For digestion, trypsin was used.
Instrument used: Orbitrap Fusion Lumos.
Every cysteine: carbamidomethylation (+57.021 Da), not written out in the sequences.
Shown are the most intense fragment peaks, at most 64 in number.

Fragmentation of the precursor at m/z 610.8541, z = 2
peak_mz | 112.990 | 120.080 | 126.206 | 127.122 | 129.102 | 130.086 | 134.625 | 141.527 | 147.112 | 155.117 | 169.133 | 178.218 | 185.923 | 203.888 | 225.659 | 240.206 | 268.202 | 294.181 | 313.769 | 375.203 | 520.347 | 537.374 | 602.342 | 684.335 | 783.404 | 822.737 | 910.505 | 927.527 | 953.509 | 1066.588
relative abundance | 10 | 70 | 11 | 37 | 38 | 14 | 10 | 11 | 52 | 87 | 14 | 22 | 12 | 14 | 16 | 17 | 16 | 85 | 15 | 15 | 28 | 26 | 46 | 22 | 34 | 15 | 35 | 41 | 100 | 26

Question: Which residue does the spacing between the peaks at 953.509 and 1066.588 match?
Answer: Measured gap 113.079 versus residue mass 113.084: a match to leucine or isoleucine (L/I).

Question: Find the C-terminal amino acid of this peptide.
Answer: That is lysine (K).

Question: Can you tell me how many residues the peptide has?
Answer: Residue count: 10.

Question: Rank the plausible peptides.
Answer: [Delta:H(2)C(2)]-KIGIVFQDFK
Match probability: 90%

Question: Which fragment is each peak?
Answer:
953.509 → y8
155.117 → b1
294.181 → y2
120.080 → F immonium
147.112 → y1
602.342 → prec-17^2+
927.527 → b8
129.102 → y1-18
127.122 → a1
910.505 → b8-17
783.404 → y6
520.347 → b5-17
537.374 → b5
1066.588 → y9
684.335 → y5
240.206 → a2
268.202 → b2
375.203 → internal-VFQ
130.086 → y1-17